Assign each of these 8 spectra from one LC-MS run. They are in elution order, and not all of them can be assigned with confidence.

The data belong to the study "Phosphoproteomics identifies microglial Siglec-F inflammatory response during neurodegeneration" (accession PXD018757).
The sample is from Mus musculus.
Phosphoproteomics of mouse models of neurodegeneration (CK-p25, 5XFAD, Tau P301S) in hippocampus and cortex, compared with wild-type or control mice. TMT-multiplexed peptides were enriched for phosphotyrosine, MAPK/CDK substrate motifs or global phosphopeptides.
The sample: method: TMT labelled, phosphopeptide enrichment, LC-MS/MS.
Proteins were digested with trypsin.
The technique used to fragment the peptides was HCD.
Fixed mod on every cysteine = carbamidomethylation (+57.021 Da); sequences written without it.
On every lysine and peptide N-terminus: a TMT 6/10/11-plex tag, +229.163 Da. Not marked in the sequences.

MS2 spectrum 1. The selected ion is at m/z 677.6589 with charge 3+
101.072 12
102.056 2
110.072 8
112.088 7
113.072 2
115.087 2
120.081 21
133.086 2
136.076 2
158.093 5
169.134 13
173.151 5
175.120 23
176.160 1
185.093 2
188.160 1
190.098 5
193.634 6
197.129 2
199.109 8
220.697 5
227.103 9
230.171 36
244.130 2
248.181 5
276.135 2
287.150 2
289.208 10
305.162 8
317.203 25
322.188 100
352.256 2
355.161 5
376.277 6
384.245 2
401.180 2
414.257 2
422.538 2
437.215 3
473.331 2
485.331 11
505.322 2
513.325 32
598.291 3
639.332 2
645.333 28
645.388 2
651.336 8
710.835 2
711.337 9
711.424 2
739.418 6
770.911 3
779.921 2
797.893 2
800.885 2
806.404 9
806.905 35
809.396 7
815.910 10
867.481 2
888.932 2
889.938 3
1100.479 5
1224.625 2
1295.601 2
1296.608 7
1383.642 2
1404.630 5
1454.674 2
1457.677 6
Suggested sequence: SPVPEQFQS(ph)REDFR
Confidence: 99%
Precursor mass error: +4.3 ppm; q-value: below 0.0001; Organism: Mus musculus
Identified fragments: {"y(1) +R": 175.120, "y(2) +F": 322.188, "y(3) +D": 437.215, "b(1) +S": 317.203, "b(2) +P": 414.257, "b(3) +V": 513.325, "b(5) +PE": 739.418, "b(6) +Q": 867.481, "y(1)-NH3": 158.093, "y(2)-NH3": 305.162, "y(11)-H3PO4 2+": 710.835, "b(12)-H3PO4 2+": 806.404, "a(1)": 289.208, "a(3)": 485.331, "a(5)": 711.424, "int(PV-CO)": 169.134, "int(PV)": 197.129, "int(PE-CO)": 199.109, "int(PE)": 227.103, "int(QF)": 276.135, "int(PEQ)": 355.161, "int(RED)": 401.180, "Imm-Q": 101.072, "Imm-E": 102.056, "Imm-R-NH3": 112.088, "Imm-F": 120.081, "cleaved tag": 230.171}

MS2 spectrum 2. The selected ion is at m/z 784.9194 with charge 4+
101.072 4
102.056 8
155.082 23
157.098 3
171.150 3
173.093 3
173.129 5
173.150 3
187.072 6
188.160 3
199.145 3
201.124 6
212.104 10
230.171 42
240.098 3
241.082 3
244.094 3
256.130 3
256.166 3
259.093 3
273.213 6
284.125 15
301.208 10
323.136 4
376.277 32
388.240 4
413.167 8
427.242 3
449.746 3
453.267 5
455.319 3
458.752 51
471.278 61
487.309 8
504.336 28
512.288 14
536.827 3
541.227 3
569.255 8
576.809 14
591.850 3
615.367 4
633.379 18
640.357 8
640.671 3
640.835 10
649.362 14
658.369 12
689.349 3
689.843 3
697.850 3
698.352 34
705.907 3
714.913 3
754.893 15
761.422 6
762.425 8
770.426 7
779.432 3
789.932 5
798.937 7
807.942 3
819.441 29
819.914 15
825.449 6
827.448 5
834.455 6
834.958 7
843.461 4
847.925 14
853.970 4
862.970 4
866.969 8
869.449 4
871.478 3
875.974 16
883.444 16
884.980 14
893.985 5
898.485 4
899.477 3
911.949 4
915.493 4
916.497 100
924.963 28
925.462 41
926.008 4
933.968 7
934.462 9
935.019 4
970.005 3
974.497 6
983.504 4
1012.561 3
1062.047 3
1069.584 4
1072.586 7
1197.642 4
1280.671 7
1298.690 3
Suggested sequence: AST(ph)PKEQDLEGATVVGVPGEEQK
Confidence: 98%
Precursor mass error: +5.6 ppm; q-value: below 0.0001; Organism: Mus musculus
Identified fragments: {"y(1) +K": 376.277, "y(2) +Q": 504.336, "y(3) +E": 633.379, "y(4) +E": 762.425, "y(5) +G": 819.441, "y(6) +P": 916.497, "y(6) 2+": 458.752, "y(8) +GV": 1072.586, "y(15) 2+": 871.478, "b(1) +A": 301.208, "b(2) +S": 388.240, "b(3) +T(ph)": 569.255, "b(5) 2+ +PK": 512.288, "b(6) 2+ +E": 576.809, "b(7) +Q": 1280.671, "b(7) 2+": 640.835, "b(8) 2+ +D": 698.352, "b(9) 2+ +L": 754.893, "b(11) 2+ +EG": 847.925, "b(12) 2+ +A": 883.444, "b(13) 2+ +T": 933.968, "b(14) 2+ +V": 983.504, "y(2)-NH3": 487.309, "y(3)-H2O": 615.367, "y(6)-H2O": 898.485, "y(6)-NH3": 899.477, "y(6)-H2O 2+": 449.746, "y(15)-NH3 2+": 862.970, "b(3)-H3PO4": 471.278, "b(7)-H3PO4 2+": 591.850, "b(8)-H3PO4 2+": 649.362, "b(8)-H2O 2+": 689.349, "b(8)-NH3 2+": 689.843, "b(9)-H3PO4 2+": 705.907, "b(10)-H3PO4 2+": 770.426, "b(11)-H3PO4 2+": 798.937, "b(12)-H3PO4 2+": 834.455, "b(13)-H3PO4 2+": 884.980, "b(13)-H2O 2+": 924.963, "b(13)-NH3 2+": 925.462, "b(14)-H2O 2+": 974.497, "b(16)-H3PO4 2+": 1012.561, "a(1)": 273.213, "int(PG)": 155.082, "int(VG)": 157.098, "int(VV-CO)": 171.150, "int(AT)": 173.093, "int(TV-CO)": 173.129, "int(EG)": 187.072, "int(VV)": 199.145, "int(TV)": 201.124, "int(EE-H2O)": 241.082, "int(QD)": 244.094, "int(VVG)": 256.166, "int(EE)": 259.093, "int(PGE)": 284.125, "int(PGEE)": 413.167, "int(PK)": 455.319, "int(PGEEQ)": 541.227, "int(PKEQD)": 827.448, "Imm-Q": 101.072, "Imm-E": 102.056, "cleaved tag": 230.171, "b(12)-H3PO4 2+ M+1": 834.958, "b(13) 2+ M+1": 934.462}

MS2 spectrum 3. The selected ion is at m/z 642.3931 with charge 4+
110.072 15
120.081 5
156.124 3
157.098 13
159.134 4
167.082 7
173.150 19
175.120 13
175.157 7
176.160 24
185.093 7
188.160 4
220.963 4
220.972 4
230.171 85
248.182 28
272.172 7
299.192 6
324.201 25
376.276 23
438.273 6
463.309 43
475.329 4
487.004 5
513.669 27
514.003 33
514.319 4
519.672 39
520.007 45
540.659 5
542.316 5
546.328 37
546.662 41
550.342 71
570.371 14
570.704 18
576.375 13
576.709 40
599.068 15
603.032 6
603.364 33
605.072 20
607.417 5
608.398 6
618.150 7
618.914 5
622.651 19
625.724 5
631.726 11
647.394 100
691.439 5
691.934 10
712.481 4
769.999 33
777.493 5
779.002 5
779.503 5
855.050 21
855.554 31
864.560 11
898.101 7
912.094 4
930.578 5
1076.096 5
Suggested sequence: S(ph)ISKKPLDIGLPSSK
Confidence: 80%
Next best: SIS(ph)KKPLDIGLPSSK, 20%
The peaks do not settle the modification site.
Organism: Mus musculus
Identified fragments for the leading candidate: {"y(1) +K": 376.276, "y(2) +S": 463.309, "y(3) +S": 550.342, "y(4) +P": 647.394, "y(4) 2+": 324.201, "y(7) +IGL": 930.578, "b(8) 3+": 546.328, "b(10) 3+ +IG": 603.032, "b(5)-H3PO4 2+": 607.417, "b(7)-H3PO4 2+": 712.481, "b(8)-H3PO4 2+": 769.999, "b(10)-H3PO4 2+": 855.050, "cleaved tag": 230.171, "b(8) 3+ M+1": 546.662, "b(10)-H3PO4 2+ M+1": 855.554}

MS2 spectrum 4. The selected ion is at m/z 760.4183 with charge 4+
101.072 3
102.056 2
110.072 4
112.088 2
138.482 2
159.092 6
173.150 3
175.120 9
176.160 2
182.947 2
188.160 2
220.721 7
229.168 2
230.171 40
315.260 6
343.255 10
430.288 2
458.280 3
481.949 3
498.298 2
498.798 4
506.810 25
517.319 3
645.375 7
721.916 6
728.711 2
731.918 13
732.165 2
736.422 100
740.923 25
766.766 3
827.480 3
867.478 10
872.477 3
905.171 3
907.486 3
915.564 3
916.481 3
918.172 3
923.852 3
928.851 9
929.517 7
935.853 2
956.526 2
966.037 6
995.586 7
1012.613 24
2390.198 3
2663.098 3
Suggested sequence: LSSQLS(ph)EEKWNSVPPASAGKR
Confidence: 85%
Next best: LSSQLSEEKWNS(ph)VPPASAGKR, 10%
The peaks do not settle the modification site.
Precursor mass error: +7.7 ppm; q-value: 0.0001; Organism: Mus musculus
Identified fragments for the leading candidate: {"y(1) +R": 175.120, "y(7)": 915.564, "y(7) 2+": 458.280, "y(8) +P": 1012.613, "y(8) 2+": 506.810, "b(1) +L": 343.255, "b(2) +S": 430.288, "b(3) +S": 517.319, "b(4) +Q": 645.375, "y(8)-NH3": 995.586, "y(8)-NH3 2+": 498.298, "y(12)-H2O 2+": 740.923, "b(6)-H3PO4": 827.480, "b(7)-H3PO4": 956.526, "b(9)-H3PO4 2+": 721.916, "a(1)": 315.260, "Imm-Q": 101.072, "Imm-E": 102.056, "Imm-R-NH3": 112.088, "Imm-W": 159.092, "cleaved tag": 230.171}

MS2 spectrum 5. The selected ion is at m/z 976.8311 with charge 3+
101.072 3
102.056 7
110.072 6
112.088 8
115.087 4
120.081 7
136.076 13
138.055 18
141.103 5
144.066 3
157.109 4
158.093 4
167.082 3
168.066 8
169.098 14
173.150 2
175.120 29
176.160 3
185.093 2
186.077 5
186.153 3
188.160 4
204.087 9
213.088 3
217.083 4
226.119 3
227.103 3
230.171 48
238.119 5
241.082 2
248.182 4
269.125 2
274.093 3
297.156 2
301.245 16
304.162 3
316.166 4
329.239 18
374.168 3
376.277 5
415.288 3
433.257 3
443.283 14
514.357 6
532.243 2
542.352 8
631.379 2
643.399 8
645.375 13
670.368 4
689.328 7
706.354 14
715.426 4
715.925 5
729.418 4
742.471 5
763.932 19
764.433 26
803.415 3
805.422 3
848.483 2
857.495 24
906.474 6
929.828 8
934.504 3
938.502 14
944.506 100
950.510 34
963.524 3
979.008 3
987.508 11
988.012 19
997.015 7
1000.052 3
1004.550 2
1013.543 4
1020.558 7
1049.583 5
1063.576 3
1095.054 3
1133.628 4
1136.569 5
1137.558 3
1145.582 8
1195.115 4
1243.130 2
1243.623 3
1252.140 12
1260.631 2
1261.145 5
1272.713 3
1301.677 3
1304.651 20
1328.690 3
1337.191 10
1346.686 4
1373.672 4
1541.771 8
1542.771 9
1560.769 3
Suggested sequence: VNVTVDYIRPAS(ph)PATETVPAFSER
Confidence: 99%
Precursor mass error: +2.8 ppm; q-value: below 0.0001; Organism: Mus musculus
Identified fragments: {"y(1) +R": 175.120, "y(2) +E": 304.162, "y(6)": 706.354, "y(7) +V": 805.422, "y(8) +T": 906.474, "y(10) +TE": 1136.569, "y(12) +PA": 1304.651, "b(1) +V": 329.239, "b(2) +N": 443.283, "b(3) +V": 542.352, "b(4) +T": 643.399, "b(5) +V": 742.471, "b(6) +D": 857.495, "b(7) +Y": 1020.558, "b(9) 2+ +IR": 645.375, "b(11) 2+ +PA": 729.418, "y(1)-H2O": 157.109, "y(1)-NH3": 158.093, "y(3)-NH3": 374.168, "y(6)-NH3": 689.328, "y(13)-H3PO4": 1373.672, "y(15)-H3PO4": 1541.771, "y(18)-H3PO4 2+": 987.508, "b(9)-NH3": 1272.713, "b(12)-H3PO4 2+": 763.932, "b(17)-H3PO4 2+": 1013.543, "b(21)-NH3 2+": 1261.145, "b(23)-H3PO4 2+": 1328.690, "a(1)": 301.245, "a(2)": 415.288, "a(3)": 514.357, "int(PAF)": 316.166, "int(YIR)": 433.257, "int(PAFSE)": 532.243, "Imm-E": 102.056, "Imm-R-NH3": 112.088, "Imm-F": 120.081, "Imm-Y": 136.076, "cleaved tag": 230.171, "b(12)-H3PO4 2+ M+1": 764.433, "y(18)-H3PO4 2+ M+1": 988.012, "y(15)-H3PO4 M+1": 1542.771}

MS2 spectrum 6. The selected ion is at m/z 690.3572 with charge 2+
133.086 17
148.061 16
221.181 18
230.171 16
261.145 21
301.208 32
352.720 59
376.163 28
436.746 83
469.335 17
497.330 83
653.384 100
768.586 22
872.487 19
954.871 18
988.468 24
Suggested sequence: APVSS(ph)PASLLE
Confidence: 85%
Next best: APVS(ph)SPASLLE, 10%
The peaks do not settle the modification site.
Precursor mass error: +3.7 ppm; Organism: Mus musculus
Identified fragments for the leading candidate: {"y(1) +E": 148.061, "y(2) +L": 261.145, "b(1) +A": 301.208, "b(3) +PV": 497.330, "b(5)-H3PO4": 653.384, "b(8)-H2O": 988.468, "a(3)": 469.335, "cleaved tag": 230.171}

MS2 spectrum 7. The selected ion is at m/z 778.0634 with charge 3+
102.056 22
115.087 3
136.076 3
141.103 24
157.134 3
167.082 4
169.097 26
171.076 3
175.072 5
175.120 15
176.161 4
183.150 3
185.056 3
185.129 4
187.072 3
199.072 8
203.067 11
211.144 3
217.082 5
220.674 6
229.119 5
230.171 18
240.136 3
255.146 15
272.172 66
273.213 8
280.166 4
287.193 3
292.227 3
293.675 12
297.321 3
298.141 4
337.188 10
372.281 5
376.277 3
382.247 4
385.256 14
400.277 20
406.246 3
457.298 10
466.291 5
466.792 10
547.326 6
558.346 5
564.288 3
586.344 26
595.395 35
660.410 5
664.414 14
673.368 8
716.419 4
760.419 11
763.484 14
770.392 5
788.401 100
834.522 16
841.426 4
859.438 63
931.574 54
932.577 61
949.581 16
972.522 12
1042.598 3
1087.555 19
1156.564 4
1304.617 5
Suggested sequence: GLGESDALDSEPAVS(ph)PLLPR
Confidence: 99%
Precursor mass error: +5.2 ppm; Organism: Mus musculus
Identified fragments: {"y(1) +R": 175.120, "y(2) +P": 272.172, "y(3) +L": 385.256, "y(5) +PL": 595.395, "b(1) +G": 287.193, "b(2) +L": 400.277, "b(3) +G": 457.298, "b(4) +E": 586.344, "b(5) +S": 673.368, "b(6) +D": 788.401, "b(7) +A": 859.438, "b(8) +L": 972.522, "b(9) +D": 1087.555, "y(2)-NH3": 255.146, "y(6)-H3PO4": 664.414, "y(7)-H3PO4": 763.484, "y(7)-H3PO4 2+": 382.247, "y(8)-H3PO4": 834.522, "y(9)-H3PO4": 931.574, "y(9)-H3PO4 2+": 466.291, "b(6)-H2O": 770.392, "b(7)-H2O": 841.426, "b(10)-H2O": 1156.564, "a(2)": 372.281, "a(4)": 558.346, "int(PA-CO)": 141.103, "int(AL-CO)": 157.134, "int(PA)": 169.097, "int(SD-CO)": 175.072, "int(PL-CO)": 183.150, "int(SD-H2O)": 185.056, "int(AL)": 185.129, "int(GE)": 187.072, "int(ES-H2O)": 199.072, "int(SD)": 203.067, "int(PL)": 211.144, "int(ES)": 217.082, "int(LD)": 229.119, "int(EPA)": 298.141, "Imm-E": 102.056, "cleaved tag": 230.171, "y(9)-H3PO4 M+1": 932.577}

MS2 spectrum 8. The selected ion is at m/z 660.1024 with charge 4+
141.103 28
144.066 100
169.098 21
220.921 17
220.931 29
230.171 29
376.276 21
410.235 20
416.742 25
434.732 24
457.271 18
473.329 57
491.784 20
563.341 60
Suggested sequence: SVFPATVSAVLPAPSPCSS(ph)PK
Confidence: 25%
Next best: SVFPATVSAVLPAPS(ph)PCSSPK, 15%; SVFPATVSAVLPAPSPCS(ph)SPK, 5%; SVFPAT(ph)VSAVLPAPSPCSSPK, 5%
The peaks do not settle the modification site.
Identified fragments for the leading candidate: {"y(1) +K": 376.276, "y(2) +P": 473.329, "b(3) +SVF": 563.341, "cleaved tag": 230.171}